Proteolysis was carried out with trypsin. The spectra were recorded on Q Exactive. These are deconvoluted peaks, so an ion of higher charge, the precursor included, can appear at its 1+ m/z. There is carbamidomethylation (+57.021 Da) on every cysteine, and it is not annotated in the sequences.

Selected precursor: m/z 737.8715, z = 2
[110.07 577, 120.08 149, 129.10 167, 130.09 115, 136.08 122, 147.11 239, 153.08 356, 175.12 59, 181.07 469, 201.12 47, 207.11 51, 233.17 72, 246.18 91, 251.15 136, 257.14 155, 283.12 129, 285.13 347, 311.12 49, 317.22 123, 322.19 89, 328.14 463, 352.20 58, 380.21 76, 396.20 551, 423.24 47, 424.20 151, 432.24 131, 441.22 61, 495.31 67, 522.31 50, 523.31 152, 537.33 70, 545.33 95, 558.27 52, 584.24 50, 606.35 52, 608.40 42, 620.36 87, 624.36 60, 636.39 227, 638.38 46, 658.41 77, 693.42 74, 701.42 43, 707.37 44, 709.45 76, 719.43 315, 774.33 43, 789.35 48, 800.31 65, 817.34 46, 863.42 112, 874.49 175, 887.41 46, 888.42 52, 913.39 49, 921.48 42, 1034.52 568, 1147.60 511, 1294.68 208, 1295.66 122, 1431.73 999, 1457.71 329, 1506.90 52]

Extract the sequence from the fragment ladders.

The precursor ion at m/z 737.8715 carries charge 2+, so its neutral mass is 1473.728 Da.

y series, read from the C-terminus, starting from water plus a proton (19.018):
y1 147.11: +128.09 = K
y2 246.18: +99.07 = V
y3 317.22: +71.04 = A
y4 432.24: +115.02 = D
y5 545.33: +113.09 = L/I
y6 658.41: +113.08 = L/I
y8 874.49: +216.08 = a gap that may be D + T, or E + S (this step gives no order)
y9 1034.52: +160.03 = C(+57.02)
y10 1147.60: +113.08 = L/I
y11 1294.68: +147.08 = F
Gap from the last y ion to MH+: 180.06 = H with the terminal +43.01

b series, reading in from the N-terminus, initial value a proton (1.007):
b1 181.07: +180.06 = H with the terminal +43.01
b2 328.14: +147.07 = F
b3 441.22: +113.08 = L/I
b 817.34: +376.12 = unidentified residues

Putting the steps together: [Carbamyl]-HFLC[gap 216.08]LLDAVK. This is not a full sequence. L is written for L/I.

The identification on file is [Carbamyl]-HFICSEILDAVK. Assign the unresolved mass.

SE weighs 216.075, for the gap of 216.08.
Peptide mass: 1473.729 Da (calculated).

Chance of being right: 90%
Fragment assignments: y1 at 147.11 | y2 at 246.18 | y3 at 317.22 | y4 at 432.24 | y5 at 545.33 | y6 at 658.41 | y8 at 874.49 | y9 at 1034.52 | y10 at 1147.60 | y11 at 1294.68 | b1 at 181.07 | b2 at 328.14 | b3 at 441.22 | b6 at 817.34 | y1-H2O at 129.10 | y1-NH3 at 130.09 | a1 at 153.08 | immonium H at 110.07 | immonium F at 120.08